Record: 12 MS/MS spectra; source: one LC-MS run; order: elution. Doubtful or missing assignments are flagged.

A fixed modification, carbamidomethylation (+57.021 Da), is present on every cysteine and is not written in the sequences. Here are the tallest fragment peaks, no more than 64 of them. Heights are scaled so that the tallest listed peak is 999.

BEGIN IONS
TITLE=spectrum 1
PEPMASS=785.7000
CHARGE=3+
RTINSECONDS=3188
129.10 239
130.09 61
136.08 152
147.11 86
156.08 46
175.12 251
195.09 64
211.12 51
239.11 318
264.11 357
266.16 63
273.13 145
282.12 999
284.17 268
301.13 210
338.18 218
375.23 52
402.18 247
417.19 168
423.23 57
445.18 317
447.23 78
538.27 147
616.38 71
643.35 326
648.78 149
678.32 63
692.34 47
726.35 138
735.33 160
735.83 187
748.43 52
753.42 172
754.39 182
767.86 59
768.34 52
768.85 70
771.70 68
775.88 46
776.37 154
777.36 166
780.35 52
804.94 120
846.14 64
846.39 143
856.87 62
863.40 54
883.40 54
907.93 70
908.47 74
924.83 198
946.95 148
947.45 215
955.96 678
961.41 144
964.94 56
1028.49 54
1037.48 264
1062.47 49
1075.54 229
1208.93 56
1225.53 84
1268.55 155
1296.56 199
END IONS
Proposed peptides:
#1 [Carbamyl]-THYPAQQGEYQTHQPVYHK, fairly confident
Matched intensity: 59%
Source protein: BAG family molecular chaperone regulator 3 (BAG3, O95817)
Peak identities: 129.10 [y1-H2O], 130.09 [y1-NH3], 136.08 [Imm-Y], 147.11 [y1], 211.12 [TH-CO internal], 239.11 [TH internal], 264.11 [b2-H2O], 266.16 [y2-H2O], 273.13 [HY-CO internal], 282.12 [b2], 284.17 [y2], 301.13 [HY internal], 417.19 [a3], 445.18 [b3], 447.23 [y3], 643.35 [y5], 735.33 [y12-NH3++], 735.83 [y12-NH3++ isotope], 754.39 [y6-NH3], 856.87 [b14++], 863.40 [y14-NH3++], 908.47 [y7], 946.95 [y16-H2O++], 947.45 [y16-NH3++], 955.96 [y16++], 1028.49 [y17-H2O++], 1037.48 [y17++]

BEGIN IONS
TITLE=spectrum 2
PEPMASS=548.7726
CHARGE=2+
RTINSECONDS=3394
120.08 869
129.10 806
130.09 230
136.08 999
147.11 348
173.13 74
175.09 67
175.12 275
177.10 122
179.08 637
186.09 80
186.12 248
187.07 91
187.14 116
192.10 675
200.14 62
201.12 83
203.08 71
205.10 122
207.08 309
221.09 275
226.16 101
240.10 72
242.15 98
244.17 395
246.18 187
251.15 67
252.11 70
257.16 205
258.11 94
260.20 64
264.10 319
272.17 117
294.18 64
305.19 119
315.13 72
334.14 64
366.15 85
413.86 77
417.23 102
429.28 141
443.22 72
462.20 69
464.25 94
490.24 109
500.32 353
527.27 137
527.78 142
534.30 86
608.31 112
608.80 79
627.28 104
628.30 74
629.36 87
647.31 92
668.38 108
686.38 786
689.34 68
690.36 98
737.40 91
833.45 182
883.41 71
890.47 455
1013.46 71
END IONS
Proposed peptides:
#1 [Carbamyl]-YGFGEAGKPK, confident
Matched intensity: 67%
Source protein: Peptidyl-prolyl cis-trans isomerase FKBP5 (FKBP5, Q13451)
Peak identities: 120.08 [Imm-F], 129.10 [y1-H2O], 130.09 [y1-NH3], 136.08 [Imm-Y], 147.11 [y1], 177.10 [GF-CO internal], 179.08 [a1], 186.12 [GK internal], 187.07 [GE internal], 205.10 [GF internal], 207.08 [b1], 226.16 [y2-H2O], 240.10 [GEA-H2O internal], 242.15 [y5-NH3++], 244.17 [y2], 257.16 [AGK internal], 258.11 [GEA internal], 264.10 [b2], 315.13 [GEAG internal], 334.14 [FGE internal], 417.23 [y8++], 429.28 [y4], 500.32 [y5], 629.36 [y6], 668.38 [y7-H2O], 686.38 [y7], 833.45 [y8], 890.47 [y9]

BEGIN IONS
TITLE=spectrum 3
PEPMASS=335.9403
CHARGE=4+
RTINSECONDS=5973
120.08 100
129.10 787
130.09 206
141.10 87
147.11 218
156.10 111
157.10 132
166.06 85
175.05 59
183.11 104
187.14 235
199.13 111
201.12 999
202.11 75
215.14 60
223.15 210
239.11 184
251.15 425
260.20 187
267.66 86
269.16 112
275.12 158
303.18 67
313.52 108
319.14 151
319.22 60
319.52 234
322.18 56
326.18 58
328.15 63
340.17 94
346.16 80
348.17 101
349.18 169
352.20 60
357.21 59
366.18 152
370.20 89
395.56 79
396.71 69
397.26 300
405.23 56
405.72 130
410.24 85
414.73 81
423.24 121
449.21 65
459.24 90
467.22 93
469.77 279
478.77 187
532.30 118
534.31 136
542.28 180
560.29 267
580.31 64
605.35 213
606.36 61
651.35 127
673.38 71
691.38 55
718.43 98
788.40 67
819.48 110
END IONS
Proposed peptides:
#1 [Carbamyl]-LDIHTLAHHLK, confident
Matched intensity: 44%
Source protein: GTPase-activating protein and VPS9 domain-containing protein 1 (GAPVD1, Q14C86)
Peak identities: 129.10 [a1], 130.09 [y1-NH3], 147.11 [y1], 157.10 [b1], 199.13 [y3++], 260.20 [y2], 267.66 [y4++], 303.18 [y5++], 319.52 [y8+++], 322.18 [LAH internal], 346.16 [AHH internal], 352.20 [IHT internal], 357.21 [y9+++], 366.18 [DIH internal], 395.56 [y10+++], 397.26 [y3], 410.24 [y7++], 423.24 [HTLA internal], 459.24 [LAHH internal], 467.22 [DIHT internal], 469.77 [y8-H2O++], 478.77 [y8++], 534.31 [y4], 605.35 [y5], 718.43 [y6], 819.48 [y7]

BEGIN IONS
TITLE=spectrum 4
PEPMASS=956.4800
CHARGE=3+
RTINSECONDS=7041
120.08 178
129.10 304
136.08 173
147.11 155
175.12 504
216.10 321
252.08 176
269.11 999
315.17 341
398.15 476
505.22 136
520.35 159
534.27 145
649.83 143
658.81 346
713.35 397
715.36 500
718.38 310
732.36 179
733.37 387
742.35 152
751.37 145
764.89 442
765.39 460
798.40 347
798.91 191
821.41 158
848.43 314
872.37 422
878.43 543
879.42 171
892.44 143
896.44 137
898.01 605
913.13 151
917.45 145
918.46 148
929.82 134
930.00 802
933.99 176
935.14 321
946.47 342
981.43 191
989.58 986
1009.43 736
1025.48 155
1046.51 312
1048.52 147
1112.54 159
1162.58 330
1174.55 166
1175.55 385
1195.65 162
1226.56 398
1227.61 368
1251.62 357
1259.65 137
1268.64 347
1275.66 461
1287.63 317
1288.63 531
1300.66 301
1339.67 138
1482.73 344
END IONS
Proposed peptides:
#1 MHEQQFAHPPLLVLNSFGPHGM[Oxidation]HVK, confident
Matched intensity: 47%
Source protein: Suppressor of SWI4 1 homolog (PPAN, Q9NQ55)
Peak identities: 120.08 [Imm-F], 129.10 [y1-H2O], 147.11 [y1], 269.11 [b2], 315.17 [LNS internal], 398.15 [b3], 505.22 [b8++], 520.35 [PPLLV internal], 658.81 [b11++], 715.36 [b12++], 764.89 [b13++], 765.39 [b13++ isotope], 821.41 [y7], 872.37 [b7], 878.43 [y8], 898.01 [y17-CH4SO++], 930.00 [y17++], 981.43 [a8], 1009.43 [b8], 1112.54 [y10], 1162.58 [y11-CH4SO], 1226.56 [y11], 1275.66 [y12-CH4SO], 1339.67 [y12]

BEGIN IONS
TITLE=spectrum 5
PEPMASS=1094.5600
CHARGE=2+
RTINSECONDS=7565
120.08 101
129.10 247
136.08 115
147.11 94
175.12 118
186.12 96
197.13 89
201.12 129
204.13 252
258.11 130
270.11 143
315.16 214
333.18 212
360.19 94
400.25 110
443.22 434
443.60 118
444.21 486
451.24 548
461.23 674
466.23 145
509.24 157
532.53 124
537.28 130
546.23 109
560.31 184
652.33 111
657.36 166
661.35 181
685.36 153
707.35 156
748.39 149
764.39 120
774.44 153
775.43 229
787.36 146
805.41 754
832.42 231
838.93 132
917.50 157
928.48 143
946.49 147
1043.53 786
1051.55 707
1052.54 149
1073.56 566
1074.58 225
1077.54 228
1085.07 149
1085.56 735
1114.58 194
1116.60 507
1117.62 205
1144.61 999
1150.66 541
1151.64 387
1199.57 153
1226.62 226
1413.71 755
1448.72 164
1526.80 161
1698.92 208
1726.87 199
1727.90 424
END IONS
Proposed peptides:
#1 FFRPHFLQAPGDLTVQEGK at M+1, fairly confident
Matched intensity: 60%
Source protein: Palladin (PALLD, Q8WX93)
Peak identities: 120.08 [Imm-F], 129.10 [y1-H2O], 147.11 [y1], 186.12 [y2-H2O], 201.12 [TV internal], 204.13 [y2], 258.11 [QE internal], 270.11 [PGD internal], 315.16 [y3-H2O], 333.18 [y3], 443.22 [y4-H2O], 444.21 [y4-NH3], 451.24 [b3], 461.23 [y4], 560.31 [y5], 661.35 [y6], 685.36 [b5], 707.35 [b12++], 774.44 [y7], 805.41 [b14-H2O++], 832.42 [b6], 928.48 [b7-NH3], 946.49 [y9], 1043.53 [y10], 1073.56 [b8], 1085.07 [precursor-H2O++], 1085.56 [precursor-NH3++], 1114.58 [y11], 1144.61 [b9], 1413.71 [b12], 1526.80 [b13]

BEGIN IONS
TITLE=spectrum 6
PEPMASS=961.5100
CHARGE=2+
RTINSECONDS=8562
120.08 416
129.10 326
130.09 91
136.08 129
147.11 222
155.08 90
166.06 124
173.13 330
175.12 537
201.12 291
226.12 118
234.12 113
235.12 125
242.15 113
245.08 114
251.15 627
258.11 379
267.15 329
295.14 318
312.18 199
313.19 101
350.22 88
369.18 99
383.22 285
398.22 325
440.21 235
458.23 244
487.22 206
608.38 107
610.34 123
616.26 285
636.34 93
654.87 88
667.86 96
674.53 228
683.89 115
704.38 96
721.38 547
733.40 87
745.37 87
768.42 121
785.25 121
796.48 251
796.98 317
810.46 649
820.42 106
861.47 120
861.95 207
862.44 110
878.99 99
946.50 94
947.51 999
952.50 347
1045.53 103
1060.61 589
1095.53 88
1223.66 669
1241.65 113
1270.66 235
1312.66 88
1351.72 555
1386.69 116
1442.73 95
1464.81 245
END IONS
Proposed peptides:
#1 SIGEAIQYLHSINIAHR, confident
Matched intensity: 55%
Source protein: MAP kinase-activated protein kinase 2 (MAPKAPK2, P49137)
Peak identities: 136.08 [Imm-Y], 173.13 [a2], 175.12 [y1], 201.12 [b2], 242.15 [IQ internal], 251.15 [LH internal], 258.11 [GEA internal], 312.18 [y2], 313.19 [AIQ internal], 369.18 [b4-H2O], 383.22 [y3], 440.21 [b5-H2O], 458.23 [b5], 610.34 [y5], 667.86 [y11-NH3++], 768.42 [y13++], 810.46 [y7], 861.47 [y15++], 862.44 [b8], 947.51 [y8], 952.50 [precursor-H2O++], 1060.61 [y9], 1095.53 [b10-NH3], 1223.66 [y10], 1351.72 [y11], 1464.81 [y12]

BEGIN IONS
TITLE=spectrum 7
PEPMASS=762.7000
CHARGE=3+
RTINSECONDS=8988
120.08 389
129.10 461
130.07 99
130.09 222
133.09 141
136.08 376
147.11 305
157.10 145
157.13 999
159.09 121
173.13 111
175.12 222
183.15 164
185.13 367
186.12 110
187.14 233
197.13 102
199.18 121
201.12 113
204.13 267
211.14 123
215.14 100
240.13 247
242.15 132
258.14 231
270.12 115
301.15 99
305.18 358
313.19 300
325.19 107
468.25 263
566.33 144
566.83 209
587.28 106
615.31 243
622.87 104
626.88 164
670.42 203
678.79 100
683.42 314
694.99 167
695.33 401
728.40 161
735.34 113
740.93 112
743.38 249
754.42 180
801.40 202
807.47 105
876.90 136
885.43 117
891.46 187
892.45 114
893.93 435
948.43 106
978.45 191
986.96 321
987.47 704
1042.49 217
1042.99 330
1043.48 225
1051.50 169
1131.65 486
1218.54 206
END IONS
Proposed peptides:
#1 AIQ[Deamidated]WGEDGRPFHYLFYTGK, leaning
#2 AIQWGEDGRPFHYLFYTGK at M+1, doubtful
Source protein: Small ribosomal subunit protein uS9m (MRPS9, P82933)
Peak identities, taking the likeliest candidate: 120.08 [Imm-F], 129.10 [y1-H2O], 130.09 [y1-NH3], 136.08 [Imm-Y], 147.11 [y1], 157.13 [a2], 159.09 [Imm-W], 185.13 [b2], 186.12 [y2-H2O], 204.13 [y2], 305.18 [y3], 468.25 [y4], 587.28 [YLFY internal], 615.31 [y5], 728.40 [y6], 743.38 [y12++], 891.46 [y7], 893.93 [y15++], 978.45 [y16-NH3++], 986.96 [y16++], 987.47 [y16++ isotope], 1042.49 [y17-H2O++], 1042.99 [y17-H2O++ isotope], 1051.50 [y17++]

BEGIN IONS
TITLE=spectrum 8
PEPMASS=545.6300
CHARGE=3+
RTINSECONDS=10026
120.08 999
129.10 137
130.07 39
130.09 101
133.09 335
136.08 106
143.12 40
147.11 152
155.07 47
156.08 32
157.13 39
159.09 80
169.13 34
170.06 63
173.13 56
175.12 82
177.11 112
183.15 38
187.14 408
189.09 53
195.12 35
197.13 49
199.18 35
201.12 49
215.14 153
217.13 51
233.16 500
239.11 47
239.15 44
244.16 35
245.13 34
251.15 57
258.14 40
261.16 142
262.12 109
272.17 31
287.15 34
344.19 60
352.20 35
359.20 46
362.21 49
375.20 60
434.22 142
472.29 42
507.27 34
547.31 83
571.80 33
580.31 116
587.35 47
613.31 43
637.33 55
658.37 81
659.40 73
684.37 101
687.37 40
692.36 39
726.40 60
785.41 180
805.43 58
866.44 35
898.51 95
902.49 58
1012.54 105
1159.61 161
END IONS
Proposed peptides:
#1 FLTIFNLTHISAEK at M+1, fairly confident
Matched intensity: 67%
Source protein: Genetic suppressor element 1 (GSE1, Q14687)
Peak identities: 120.08 [Imm-F], 129.10 [y1-H2O], 130.09 [y1-NH3], 147.11 [y1], 173.13 [IS-CO internal], 187.14 [LT-CO internal], 197.13 [LT-H2O internal], 201.12 [IS internal], 215.14 [LT internal], 233.16 [a2], 239.11 [TH internal], 251.15 [HI internal], 258.14 [y2-H2O], 261.16 [b2], 262.12 [FN internal], 344.19 [b3-H2O], 352.20 [LTH internal], 362.21 [b3], 375.20 [IFN internal], 434.22 [y4], 547.31 [y5], 571.80 [y10-NH3++], 580.31 [y10++], 684.37 [y6], 687.37 [y12++], 785.41 [y7], 898.51 [y8], 1012.54 [y9], 1159.61 [y10]

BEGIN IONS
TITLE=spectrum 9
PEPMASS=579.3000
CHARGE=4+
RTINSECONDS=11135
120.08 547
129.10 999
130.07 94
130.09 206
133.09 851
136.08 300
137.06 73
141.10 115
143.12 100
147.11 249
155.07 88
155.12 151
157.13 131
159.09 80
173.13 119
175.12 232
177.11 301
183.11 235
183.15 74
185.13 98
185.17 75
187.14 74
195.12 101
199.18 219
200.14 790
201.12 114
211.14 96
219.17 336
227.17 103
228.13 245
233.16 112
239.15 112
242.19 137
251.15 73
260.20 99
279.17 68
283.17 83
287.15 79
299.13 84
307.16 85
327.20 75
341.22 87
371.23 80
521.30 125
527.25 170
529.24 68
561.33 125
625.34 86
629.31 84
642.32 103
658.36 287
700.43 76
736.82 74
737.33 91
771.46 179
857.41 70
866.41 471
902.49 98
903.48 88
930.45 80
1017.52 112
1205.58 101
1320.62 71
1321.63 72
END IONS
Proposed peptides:
#1 NLILKPGGSLDGMDMLHNFLK at M+1, fairly confident
Matched intensity: 49%
Source protein: Neurolysin, mitochondrial (NLN, Q9BYT8)
Peak identities: 120.08 [Imm-F], 129.10 [y1-H2O], 130.09 [y1-NH3], 147.11 [y1], 200.14 [a2], 228.13 [b2], 242.19 [y2-H2O], 260.20 [y2], 283.17 [KPG internal], 299.13 [PGGS internal], 341.22 [b3], 521.30 [y4], 527.25 [PGGSLD internal], 658.36 [y5], 771.46 [y6], 857.41 [y16-H2O++], 866.41 [y16++], 902.49 [y7], 930.45 [y17++], 1017.52 [y8], 1205.58 [y10], 1320.62 [y11], 1321.63 [y11 isotope]

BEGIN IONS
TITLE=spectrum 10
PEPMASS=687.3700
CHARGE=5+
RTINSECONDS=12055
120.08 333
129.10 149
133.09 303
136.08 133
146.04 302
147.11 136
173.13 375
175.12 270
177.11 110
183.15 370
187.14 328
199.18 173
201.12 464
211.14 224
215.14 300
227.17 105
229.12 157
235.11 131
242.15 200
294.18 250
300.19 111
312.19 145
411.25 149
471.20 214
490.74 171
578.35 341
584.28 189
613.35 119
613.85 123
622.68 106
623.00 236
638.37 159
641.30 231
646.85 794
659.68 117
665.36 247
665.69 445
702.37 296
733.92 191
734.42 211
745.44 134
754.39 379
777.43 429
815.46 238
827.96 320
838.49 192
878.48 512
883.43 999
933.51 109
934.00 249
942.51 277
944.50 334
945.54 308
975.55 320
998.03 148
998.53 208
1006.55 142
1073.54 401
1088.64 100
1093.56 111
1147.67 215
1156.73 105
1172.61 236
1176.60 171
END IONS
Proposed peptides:
#1 DFAHLGLEPITLLQQTTSGLAHLHSLNIVHR at M+1, tentative
#2 DFAHLGLEPITLLQ[Deamidated]QTTSGLAHLHSLNIVHR, doubtful
Source protein: Serine/threonine-protein kinase/endoribonuclease IRE1 (ERN1, O75460)
Peak identities, taking the likeliest candidate: 120.08 [Imm-F], 173.13 [SL-CO internal], 175.12 [y1], 183.15 [PI-CO internal], 187.14 [IT-CO internal], 199.18 [LL-CO internal], 201.12 [SL internal], 211.14 [PI internal], 215.14 [IT internal], 227.17 [LL internal], 235.11 [a2], 242.15 [LQ internal], 294.18 [PIT-H2O internal], 312.19 [PIT internal], 411.25 [y3], 471.20 [b4], 490.74 [b9++], 584.28 [b5], 613.35 [y10++], 613.85 [y10++ isotope], 638.37 [y5], 641.30 [b6], 733.92 [y13++], 734.42 [y6-NH3], 754.39 [b7], 777.43 [y14++], 827.96 [y15++], 838.49 [y7], 878.48 [y16++], 883.43 [b8], 933.51 [y17-H2O++], 934.00 [y17-NH3++], 942.51 [y17++], 975.55 [y8], 998.03 [y18-NH3++], 998.53 [y18-NH3++ isotope], 1006.55 [y18++], 1088.64 [y9], 1093.56 [b10], 1172.61 [b22++], 1176.60 [b11-H2O]

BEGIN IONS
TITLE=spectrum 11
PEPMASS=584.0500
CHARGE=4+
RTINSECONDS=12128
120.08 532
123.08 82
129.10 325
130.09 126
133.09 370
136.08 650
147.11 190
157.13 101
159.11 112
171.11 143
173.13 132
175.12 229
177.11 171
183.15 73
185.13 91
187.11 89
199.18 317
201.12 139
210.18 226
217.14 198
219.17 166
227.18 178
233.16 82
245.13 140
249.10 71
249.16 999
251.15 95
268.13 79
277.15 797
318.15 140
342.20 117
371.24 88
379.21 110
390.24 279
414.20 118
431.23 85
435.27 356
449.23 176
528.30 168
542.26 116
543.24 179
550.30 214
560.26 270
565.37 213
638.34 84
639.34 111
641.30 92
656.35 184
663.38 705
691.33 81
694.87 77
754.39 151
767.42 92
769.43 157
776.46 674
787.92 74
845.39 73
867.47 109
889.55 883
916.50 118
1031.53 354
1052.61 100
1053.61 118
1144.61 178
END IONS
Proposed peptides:
#1 KTDSQPTSVMLLDFIQHIMK at M+1, fairly confident
Matched intensity: 25%
Source protein: Serine/threonine-protein kinase ATR (ATR, Q13535)
Peak identities: 120.08 [Imm-F], 129.10 [y1-H2O], 130.09 [y1-NH3], 147.11 [y1], 342.20 [LLD internal], 379.21 [IQH internal], 414.20 [b4-H2O], 431.23 [SVML internal], 528.30 [y4], 542.26 [b5-H2O], 543.24 [b5-NH3], 560.26 [b5], 656.35 [y5], 694.87 [y11++], 769.43 [y6], 787.92 [y13++], 845.39 [b8], 916.50 [y7], 1031.53 [y8], 1144.61 [y9]

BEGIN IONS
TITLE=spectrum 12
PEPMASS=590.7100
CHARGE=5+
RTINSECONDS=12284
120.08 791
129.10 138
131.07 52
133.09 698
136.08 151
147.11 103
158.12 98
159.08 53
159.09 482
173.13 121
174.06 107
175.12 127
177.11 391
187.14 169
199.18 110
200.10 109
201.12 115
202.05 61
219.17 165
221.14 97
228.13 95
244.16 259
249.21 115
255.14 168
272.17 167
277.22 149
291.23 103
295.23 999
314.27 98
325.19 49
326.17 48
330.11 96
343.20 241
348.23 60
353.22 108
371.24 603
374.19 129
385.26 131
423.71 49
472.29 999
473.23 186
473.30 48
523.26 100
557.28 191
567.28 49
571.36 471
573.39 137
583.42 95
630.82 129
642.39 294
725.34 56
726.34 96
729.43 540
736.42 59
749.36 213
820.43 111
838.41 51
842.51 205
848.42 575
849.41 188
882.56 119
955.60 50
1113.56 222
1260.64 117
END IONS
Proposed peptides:
#1 VTGQHPEVPPAFWN[Deamidated]NAFTLLSAVSLPR, doubtful
#2 VTGQHPEVPPAFWNN[Deamidated]AFTLLSAVSLPR, doubtful
#3 VTGQHPEVPPAFWNNAFTLLSAVSLPR at M+1, doubtful
Source protein: Nucleolar complex protein 4 homolog (NOC4L, Q9BVI4)
Peak identities, taking the likeliest candidate: 120.08 [Imm-F], 159.08 [TG internal], 159.09 [Imm-W], 173.13 [a2], 175.12 [y1], 201.12 [b2], 228.13 [y4-NH3++], 255.14 [y2-NH3], 272.17 [y2], 326.17 [PEV internal], 385.26 [y3], 472.29 [y4], 473.23 [b9++], 523.26 [b5], 557.28 [b11++], 571.36 [y5], 630.82 [b12++], 642.39 [y6], 729.43 [y7], 749.36 [b7], 820.43 [a8], 842.51 [y8], 848.42 [b8], 955.60 [y9], 1113.56 [b11], 1260.64 [b12]

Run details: The material is from Homo sapiens. Sample conditions: run type: fraction series; strain: HEK293; material: cells; dose: 250 µg peptide; fraction: 06. Enzyme used for proteolysis: trypsin. Frag. method: HCD.